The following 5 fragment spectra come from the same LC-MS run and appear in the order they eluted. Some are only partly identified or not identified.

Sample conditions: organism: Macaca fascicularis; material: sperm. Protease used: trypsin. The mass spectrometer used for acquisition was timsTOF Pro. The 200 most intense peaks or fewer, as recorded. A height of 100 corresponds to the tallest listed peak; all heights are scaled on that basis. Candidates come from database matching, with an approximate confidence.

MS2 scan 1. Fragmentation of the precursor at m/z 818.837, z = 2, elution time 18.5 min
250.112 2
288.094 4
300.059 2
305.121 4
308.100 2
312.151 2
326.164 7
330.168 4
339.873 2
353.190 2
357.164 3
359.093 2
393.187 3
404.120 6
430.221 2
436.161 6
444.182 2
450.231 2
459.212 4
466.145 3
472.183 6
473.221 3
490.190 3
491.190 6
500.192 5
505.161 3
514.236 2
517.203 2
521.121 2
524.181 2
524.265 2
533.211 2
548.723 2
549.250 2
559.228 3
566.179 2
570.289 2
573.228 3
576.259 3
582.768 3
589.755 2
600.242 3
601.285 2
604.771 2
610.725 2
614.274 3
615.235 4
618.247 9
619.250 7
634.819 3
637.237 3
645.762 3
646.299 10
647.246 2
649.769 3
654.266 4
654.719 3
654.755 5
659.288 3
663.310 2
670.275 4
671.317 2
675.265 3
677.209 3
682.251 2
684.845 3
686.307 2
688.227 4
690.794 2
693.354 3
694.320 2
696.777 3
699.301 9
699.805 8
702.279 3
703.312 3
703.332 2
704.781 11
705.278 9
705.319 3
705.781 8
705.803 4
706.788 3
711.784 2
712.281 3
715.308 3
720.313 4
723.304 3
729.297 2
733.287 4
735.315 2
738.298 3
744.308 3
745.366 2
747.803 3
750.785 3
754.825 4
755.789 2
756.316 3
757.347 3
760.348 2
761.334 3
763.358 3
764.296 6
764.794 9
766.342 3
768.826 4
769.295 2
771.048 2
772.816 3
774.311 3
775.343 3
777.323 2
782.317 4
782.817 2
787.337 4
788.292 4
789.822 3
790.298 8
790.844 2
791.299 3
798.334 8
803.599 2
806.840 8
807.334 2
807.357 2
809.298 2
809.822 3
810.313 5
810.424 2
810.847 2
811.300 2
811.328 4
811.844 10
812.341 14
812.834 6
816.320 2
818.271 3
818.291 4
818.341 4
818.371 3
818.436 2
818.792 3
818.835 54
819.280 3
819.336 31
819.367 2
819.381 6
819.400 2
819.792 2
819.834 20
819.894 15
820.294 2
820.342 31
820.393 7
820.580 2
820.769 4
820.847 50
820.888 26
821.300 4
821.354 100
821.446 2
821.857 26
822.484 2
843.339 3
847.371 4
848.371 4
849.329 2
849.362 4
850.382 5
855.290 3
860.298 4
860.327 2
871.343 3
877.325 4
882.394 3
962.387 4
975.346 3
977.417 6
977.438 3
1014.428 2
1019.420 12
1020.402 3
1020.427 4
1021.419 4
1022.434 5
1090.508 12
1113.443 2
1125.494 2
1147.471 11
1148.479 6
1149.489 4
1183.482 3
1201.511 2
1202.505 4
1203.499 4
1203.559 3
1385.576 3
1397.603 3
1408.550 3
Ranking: no peptide assigned
Measured neutral mass: 1635.659 Da

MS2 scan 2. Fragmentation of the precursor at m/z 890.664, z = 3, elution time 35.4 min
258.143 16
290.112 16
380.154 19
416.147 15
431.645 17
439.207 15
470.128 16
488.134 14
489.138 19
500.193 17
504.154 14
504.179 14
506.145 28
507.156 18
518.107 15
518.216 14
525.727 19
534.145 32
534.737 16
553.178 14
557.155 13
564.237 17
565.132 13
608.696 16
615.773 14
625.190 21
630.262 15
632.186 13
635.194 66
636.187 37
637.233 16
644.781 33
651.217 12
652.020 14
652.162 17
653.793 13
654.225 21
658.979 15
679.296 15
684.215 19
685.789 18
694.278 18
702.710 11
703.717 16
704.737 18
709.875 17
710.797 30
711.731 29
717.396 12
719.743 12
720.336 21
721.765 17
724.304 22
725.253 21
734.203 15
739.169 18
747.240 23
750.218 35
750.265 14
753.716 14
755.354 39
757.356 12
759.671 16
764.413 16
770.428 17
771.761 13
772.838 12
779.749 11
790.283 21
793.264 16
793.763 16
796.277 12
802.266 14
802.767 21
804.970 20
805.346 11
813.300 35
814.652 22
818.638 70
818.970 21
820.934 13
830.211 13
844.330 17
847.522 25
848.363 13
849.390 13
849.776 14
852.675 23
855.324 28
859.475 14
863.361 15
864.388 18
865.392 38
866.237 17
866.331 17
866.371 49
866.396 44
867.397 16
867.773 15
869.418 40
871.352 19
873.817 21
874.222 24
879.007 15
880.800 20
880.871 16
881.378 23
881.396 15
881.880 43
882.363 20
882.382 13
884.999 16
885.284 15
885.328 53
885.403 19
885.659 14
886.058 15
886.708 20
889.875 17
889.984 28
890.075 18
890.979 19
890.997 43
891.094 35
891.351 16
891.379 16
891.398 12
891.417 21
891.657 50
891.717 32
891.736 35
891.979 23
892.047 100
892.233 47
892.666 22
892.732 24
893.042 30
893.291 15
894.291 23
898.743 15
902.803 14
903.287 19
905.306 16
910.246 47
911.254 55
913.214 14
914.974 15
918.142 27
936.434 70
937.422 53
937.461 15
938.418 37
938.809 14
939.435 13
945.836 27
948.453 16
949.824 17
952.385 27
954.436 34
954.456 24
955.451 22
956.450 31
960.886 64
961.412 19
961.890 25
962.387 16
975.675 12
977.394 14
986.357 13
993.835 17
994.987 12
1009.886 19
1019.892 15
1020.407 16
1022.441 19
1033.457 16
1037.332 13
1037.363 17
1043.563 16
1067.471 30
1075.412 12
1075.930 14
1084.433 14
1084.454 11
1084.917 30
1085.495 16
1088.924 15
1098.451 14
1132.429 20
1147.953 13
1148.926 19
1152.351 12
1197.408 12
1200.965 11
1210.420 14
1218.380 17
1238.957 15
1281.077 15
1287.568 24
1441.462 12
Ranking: not identified
Measured neutral mass: 2668.970 Da

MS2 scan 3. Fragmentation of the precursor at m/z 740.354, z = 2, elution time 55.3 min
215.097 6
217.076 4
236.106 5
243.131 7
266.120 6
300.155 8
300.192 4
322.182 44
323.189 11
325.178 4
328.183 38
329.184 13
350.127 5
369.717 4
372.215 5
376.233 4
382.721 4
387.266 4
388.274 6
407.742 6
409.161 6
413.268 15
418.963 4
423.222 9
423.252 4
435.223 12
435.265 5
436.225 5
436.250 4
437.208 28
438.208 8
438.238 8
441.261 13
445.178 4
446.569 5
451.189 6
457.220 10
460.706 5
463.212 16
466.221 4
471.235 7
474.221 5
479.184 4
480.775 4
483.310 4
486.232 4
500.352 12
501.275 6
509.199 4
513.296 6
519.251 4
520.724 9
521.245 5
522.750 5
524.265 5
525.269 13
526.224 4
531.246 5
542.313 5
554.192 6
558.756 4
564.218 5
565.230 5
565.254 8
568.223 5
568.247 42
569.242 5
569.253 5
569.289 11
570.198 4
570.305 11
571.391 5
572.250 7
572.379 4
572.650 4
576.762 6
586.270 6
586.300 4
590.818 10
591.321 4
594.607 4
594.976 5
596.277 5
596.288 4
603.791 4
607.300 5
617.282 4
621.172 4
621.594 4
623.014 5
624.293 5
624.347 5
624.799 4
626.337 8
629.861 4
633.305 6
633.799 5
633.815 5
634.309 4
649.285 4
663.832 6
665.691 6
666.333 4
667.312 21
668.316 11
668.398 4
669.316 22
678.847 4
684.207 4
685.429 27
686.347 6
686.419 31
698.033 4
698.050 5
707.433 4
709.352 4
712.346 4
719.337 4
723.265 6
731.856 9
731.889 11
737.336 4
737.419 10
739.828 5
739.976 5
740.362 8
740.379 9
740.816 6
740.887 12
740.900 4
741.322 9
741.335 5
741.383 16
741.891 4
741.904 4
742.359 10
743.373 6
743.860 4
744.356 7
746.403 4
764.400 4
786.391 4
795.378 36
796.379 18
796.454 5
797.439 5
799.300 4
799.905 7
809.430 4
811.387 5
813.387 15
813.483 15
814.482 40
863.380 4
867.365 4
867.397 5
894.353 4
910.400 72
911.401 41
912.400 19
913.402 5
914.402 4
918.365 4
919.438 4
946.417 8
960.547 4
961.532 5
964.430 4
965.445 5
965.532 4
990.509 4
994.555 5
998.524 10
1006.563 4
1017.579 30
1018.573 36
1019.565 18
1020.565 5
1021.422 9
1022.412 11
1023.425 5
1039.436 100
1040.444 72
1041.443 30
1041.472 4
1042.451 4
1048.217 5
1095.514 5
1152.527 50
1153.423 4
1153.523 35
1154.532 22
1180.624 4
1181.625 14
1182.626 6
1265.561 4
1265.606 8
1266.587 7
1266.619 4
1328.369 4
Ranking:
1) VDIIEN[Deamidated]QVMDFR	probable, 95%
2) VDIIENQ[Deamidated]VMDFR	outside chance, 5%
Too few site-determining ions to place the modification firmly.
Bond coverage: 9 of 11
Measured neutral mass: 1478.693 Da
Annotation (top candidate): [(322.182, "y2"), (437.208, "y3"), (568.247, "y4"), (667.312, "y5"), (795.378, "y6"), (910.400, "y7"), (1039.436, "y8"), (1152.527, "y9"), (576.762, "y9++"), (1265.606, "y10"), (633.305, "y10++"), (215.097, "b2"), (328.183, "b3"), (441.261, "b4"), (570.305, "b5"), (813.387, "b7"), (1021.422, "y8-H2O"), (1022.412, "y8-NH3"), (624.293, "y10-H2O++"), (423.252, "b4-H2O"), (300.192, "a3"), (413.268, "a4"), (542.313, "a5"), (243.131, "int. IE"), (471.235, "int. DIIE"), (323.189, "y2 M+1"), (329.184, "b3 M+1"), (438.208, "y3 M+1"), (569.253, "y4 M+1"), (624.799, "y10-H2O++ M+1"), (668.316, "y5 M+1"), (796.379, "y6 M+1"), (911.401, "y7 M+1"), (912.400, "y7 M+2"), (913.402, "y7 M+3"), (1040.444, "y8 M+1"), (1041.443, "y8 M+2"), (1042.451, "y8 M+3"), (1153.523, "y9 M+1"), (1154.532, "y9 M+2"), (1266.619, "y10 M+1")]

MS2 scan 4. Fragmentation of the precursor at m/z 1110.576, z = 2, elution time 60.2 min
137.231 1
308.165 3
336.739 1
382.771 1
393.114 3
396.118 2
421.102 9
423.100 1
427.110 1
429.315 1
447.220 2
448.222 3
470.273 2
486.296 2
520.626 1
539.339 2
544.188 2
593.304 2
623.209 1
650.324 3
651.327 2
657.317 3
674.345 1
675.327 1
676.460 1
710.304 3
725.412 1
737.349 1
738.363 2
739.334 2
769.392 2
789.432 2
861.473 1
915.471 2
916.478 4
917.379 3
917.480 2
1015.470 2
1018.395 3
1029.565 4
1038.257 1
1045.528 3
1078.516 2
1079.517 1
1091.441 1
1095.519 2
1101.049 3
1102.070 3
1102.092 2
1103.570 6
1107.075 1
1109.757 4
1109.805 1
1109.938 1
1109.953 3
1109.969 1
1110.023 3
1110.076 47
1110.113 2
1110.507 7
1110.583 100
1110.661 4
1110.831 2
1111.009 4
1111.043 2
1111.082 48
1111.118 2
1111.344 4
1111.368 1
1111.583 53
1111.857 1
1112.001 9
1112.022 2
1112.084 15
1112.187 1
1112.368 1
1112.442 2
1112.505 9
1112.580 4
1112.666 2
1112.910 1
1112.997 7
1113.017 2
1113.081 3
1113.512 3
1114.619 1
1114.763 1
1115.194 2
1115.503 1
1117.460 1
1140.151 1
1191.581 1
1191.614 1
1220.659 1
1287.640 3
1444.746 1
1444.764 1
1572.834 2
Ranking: unidentified
Measured neutral mass: 2219.137 Da

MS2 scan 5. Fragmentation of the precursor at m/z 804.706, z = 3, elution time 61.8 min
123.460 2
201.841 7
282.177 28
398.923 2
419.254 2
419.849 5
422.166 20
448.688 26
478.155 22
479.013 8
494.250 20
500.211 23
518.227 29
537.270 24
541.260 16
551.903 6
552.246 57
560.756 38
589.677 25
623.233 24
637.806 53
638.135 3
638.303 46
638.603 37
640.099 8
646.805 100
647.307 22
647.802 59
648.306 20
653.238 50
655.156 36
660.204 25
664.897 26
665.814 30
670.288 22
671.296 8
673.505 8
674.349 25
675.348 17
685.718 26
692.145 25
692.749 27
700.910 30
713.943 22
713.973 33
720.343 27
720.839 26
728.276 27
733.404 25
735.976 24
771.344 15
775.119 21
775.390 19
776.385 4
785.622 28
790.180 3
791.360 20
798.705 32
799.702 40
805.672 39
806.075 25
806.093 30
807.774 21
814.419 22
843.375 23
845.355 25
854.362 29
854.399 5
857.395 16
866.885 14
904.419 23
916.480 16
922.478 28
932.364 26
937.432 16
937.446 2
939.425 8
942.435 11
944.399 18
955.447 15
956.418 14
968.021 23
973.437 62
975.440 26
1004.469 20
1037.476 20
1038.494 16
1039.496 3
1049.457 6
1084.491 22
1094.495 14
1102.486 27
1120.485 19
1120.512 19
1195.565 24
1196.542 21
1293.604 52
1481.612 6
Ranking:
1) NPISEETTTFPTGDFTPEIGMK	probable, 90%
Bond coverage: 11 of 21
Measured neutral mass: 2411.096 Da
Annotation: [(674.349, "y6"), (775.390, "y7"), (922.478, "y8"), (1037.476, "y9"), (1094.495, "y10"), (1195.565, "y11"), (646.805, "y12++"), (720.343, "y13++"), (541.260, "b5"), (670.288, "b6"), (771.344, "b7"), (973.437, "b9"), (1120.512, "b10"), (637.806, "y12-H2O++"), (854.399, "b8-H2O"), (955.447, "b9-H2O"), (956.418, "b9-NH3"), (1102.486, "b10-H2O"), (798.705, "precursor-H2O+++"), (638.303, "y12-H2O++ M+1"), (647.307, "y12++ M+1"), (671.296, "b6 M+1"), (675.348, "y6 M+1"), (720.839, "y13++ M+1")]